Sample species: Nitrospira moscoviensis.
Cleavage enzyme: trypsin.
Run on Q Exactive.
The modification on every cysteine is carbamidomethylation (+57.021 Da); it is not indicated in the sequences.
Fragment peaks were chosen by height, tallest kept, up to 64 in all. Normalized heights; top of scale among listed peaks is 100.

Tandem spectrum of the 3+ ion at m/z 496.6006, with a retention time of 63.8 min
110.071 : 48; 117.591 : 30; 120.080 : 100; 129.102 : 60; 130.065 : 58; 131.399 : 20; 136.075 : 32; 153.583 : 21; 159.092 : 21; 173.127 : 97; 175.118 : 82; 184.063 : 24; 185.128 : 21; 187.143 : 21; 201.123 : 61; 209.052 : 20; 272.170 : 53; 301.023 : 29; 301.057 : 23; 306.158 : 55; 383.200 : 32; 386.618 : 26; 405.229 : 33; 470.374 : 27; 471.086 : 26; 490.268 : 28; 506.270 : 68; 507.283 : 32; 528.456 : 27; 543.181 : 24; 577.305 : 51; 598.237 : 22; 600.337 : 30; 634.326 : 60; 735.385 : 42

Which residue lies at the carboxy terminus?
R, arginine.

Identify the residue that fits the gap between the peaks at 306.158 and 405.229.
The residue mass of valine (V) is 99.068, which matches the gap of 99.071.

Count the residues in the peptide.
A total of 14 residues.

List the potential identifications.
QPVSILDTGATVMR
Probability: 0.99

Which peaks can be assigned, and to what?
175.118 -> y1 | 506.270 -> y4 | 634.326 -> y6 | 306.158 -> y2 | 577.305 -> y5 | 735.385 -> y7 | 405.229 -> y3 | 507.283 -> b5-H2O | 153.583 -> y2(2+)

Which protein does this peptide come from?
Type I phosphodiesterase/nucleotide pyrophosphatase (NITMOv2_2970, A0A0K2GEI7), residues 298 to 311; number of other genes with the same peptide: 1.

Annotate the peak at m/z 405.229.
m/z 405.229 corresponds to y3, i.e. the last 3 residues (VMR), charge 1+.

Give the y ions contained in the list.
y1, y2, y3, y4, y5, y6 and y7.

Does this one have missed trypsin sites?
None present.